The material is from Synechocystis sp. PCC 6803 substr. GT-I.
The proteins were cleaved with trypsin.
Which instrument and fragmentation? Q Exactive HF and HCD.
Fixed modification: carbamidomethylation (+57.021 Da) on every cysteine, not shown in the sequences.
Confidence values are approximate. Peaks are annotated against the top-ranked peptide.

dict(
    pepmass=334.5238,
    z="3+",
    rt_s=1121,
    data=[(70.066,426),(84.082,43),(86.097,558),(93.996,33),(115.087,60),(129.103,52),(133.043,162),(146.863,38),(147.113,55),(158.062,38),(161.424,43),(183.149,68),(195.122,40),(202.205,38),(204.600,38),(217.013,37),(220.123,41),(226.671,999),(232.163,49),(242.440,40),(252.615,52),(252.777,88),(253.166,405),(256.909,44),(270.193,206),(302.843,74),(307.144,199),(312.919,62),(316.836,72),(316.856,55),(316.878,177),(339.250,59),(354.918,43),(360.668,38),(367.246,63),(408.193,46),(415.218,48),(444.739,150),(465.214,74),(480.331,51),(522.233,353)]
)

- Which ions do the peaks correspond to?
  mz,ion
86.10,imm(L/I)
70.07,imm(P)
253.17,b2-NH3
522.23,y5
270.19,b2
307.14,y2
133.04,imm(C(cam))
444.74,y8^2
465.21,y4
367.25,b3
339.25,a3
147.11,y1
252.62,y5-H2O^2
129.10,y1-H2O
480.33,b4
408.19,y3
84.08,imm(K-NH3)
204.60,y3^2

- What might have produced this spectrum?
  LRPLGGTCK, 0.99

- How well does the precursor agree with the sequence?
  Using the theoretical m/z of 334.5235, one obtains an error of +0.8 ppm.